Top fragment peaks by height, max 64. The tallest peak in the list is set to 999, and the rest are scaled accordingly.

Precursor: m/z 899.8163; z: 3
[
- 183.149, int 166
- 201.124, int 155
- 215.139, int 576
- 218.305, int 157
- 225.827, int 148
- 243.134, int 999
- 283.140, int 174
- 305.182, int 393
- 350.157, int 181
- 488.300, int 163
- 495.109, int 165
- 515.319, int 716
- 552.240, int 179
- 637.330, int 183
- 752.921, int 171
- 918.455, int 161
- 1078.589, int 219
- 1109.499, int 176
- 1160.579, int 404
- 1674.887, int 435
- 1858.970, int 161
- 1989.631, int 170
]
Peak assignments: b2 = 243.134 | y5 = 515.319 | a2 = 215.139 | y15 = 1674.887 | y3 = 305.182 | y10 = 1078.589 | PAN internal = 283.140 | y4-17^2+ = 201.124
Plausible peptides:
* IEVTGGPANAIPEKEISDTFLPITGK (prob. 0.60)
* anything else (prob. 0.40)

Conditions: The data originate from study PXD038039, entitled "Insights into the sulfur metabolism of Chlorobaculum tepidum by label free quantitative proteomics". Organism of origin: Chlorobaculum tepidum TLS. The sample: material: extracellular sulfur globules; time: 20 hours post incubation. Digestion of the proteins employed trypsin. Peptides were fragmented with HCD.